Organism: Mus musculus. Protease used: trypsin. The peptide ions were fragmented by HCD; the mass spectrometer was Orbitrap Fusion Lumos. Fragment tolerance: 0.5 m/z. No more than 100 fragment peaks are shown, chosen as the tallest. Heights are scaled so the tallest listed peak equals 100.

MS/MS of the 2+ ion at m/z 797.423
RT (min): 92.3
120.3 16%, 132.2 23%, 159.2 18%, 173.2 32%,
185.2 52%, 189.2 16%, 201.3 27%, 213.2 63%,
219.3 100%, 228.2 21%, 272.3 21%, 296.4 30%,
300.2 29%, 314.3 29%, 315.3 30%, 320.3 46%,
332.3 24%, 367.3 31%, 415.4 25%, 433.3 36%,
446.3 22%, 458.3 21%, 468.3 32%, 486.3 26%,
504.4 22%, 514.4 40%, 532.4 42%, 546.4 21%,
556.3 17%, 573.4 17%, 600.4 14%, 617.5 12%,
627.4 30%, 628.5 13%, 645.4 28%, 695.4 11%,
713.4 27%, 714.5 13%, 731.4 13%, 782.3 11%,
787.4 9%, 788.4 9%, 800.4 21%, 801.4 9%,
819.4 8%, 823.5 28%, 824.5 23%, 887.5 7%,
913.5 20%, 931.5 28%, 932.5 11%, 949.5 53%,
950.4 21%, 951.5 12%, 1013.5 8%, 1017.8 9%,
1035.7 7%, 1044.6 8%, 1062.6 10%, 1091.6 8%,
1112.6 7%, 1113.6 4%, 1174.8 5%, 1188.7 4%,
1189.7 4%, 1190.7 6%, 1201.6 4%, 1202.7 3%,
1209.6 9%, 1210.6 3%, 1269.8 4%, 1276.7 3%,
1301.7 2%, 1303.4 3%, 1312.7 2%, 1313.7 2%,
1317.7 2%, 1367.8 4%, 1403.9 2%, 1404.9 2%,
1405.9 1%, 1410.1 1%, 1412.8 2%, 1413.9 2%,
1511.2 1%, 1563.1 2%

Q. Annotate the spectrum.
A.
* 132.2 = y1
* 219.3 = y2
* 320.3 = y3
* 949.5 = y10
* 1062.6 = y11
* 1209.6 = y12
* 213.2 = b2
* 314.3 = b3
* 532.4 = b5
* 645.4 = b6
* 446.3 = y5-H2O
* 931.5 = y10-H2O
* 1044.6 = y11-H2O
* 296.4 = b3-H2O
* 367.3 = b4-H2O
* 514.4 = b5-H2O
* 627.4 = b6-H2O
* 1013.5 = b10-H2O
* 1112.6 = b11-H2O
* 185.2 = a2
* 504.4 = a5
* 617.5 = a6
* 120.3 = imm F
* 628.5 = b6-H2O iso1
* 932.5 = y10-H2O iso1
* 950.4 = y10 iso1
* 1113.6 = b11-H2O iso1
* 1210.6 = y12 iso1

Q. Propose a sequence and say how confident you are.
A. VLTAFLPDSSVSGTSL (0.99)

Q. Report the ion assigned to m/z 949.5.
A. At m/z 949.5 the ion is y10, which denotes the last 10 residues (PDSSVSGTSL), charge 1+.

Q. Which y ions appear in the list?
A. y1, y2, y3, y10, y11 and y12.